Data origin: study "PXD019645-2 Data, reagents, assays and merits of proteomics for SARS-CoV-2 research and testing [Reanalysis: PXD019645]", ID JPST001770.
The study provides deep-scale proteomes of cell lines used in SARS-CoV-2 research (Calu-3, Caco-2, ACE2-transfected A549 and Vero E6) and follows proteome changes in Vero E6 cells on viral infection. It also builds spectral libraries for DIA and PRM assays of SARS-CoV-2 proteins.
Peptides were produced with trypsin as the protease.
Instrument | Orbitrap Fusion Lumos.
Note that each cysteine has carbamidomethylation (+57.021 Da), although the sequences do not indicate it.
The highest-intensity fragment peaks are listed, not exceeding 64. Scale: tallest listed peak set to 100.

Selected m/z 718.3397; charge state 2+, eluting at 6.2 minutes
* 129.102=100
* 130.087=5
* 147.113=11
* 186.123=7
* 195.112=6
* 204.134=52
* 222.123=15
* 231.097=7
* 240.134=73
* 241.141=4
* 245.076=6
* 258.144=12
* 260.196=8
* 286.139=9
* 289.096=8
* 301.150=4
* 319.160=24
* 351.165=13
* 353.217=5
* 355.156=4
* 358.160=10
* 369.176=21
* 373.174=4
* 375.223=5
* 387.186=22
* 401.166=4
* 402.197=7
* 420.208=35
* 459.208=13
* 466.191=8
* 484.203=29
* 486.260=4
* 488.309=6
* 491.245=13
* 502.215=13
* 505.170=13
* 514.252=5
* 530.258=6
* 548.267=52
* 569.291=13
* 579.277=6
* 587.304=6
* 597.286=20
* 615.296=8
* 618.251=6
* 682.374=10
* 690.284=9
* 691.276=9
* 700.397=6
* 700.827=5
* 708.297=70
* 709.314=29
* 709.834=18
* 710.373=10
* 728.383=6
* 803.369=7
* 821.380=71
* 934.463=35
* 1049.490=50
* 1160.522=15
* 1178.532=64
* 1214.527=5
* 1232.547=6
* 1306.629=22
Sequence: EKEDLLCGATDGK
Confidence: 0.99
Not ruled out: none close
Mods: only the fixed ones
Elemental formula: C58H98N16O24S
Calculated monoisotopic mass: 1434.6661 Da
Error: -0.8 ppm
Intensity explained: 80%
Bond coverage: 12 of 12
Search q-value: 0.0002
Measured neutral mass: 1434.665 Da
Order taken from the database: none
Marked peaks: 129.102 -> y1-H2O; 240.134 -> b2-H2O; 821.380 -> y8; 708.297 -> y7; 1178.532 -> y11; 204.134 -> y2; 548.267 -> y6; 1049.490 -> y10; 420.208 -> y4; 934.463 -> y9; 484.203 -> b4-H2O; 319.160 -> y3; 1306.629 -> y12; 387.186 -> b3; 369.176 -> b3-H2O; 597.286 -> b5-H2O; 1160.522 -> y11-H2O; 502.215 -> b4; 491.245 -> y5; 258.144 -> b2; 147.113 -> y1; 358.160 -> int EDL; 710.373 -> b6-H2O; 691.276 -> y7-NH3; 690.284 -> y7-H2O; 289.096 -> int CGA; 615.296 -> b5; 186.123 -> y2-H2O; 803.369 -> y8-H2O; 402.197 -> y4-H2O; 587.304 -> a5; 530.258 -> y6-H2O; 728.383 -> b6; 245.076 -> int ED; 1232.547 -> b11; 130.087 -> y1-NH3; 1214.527 -> b11-H2O; 301.150 -> y3-H2O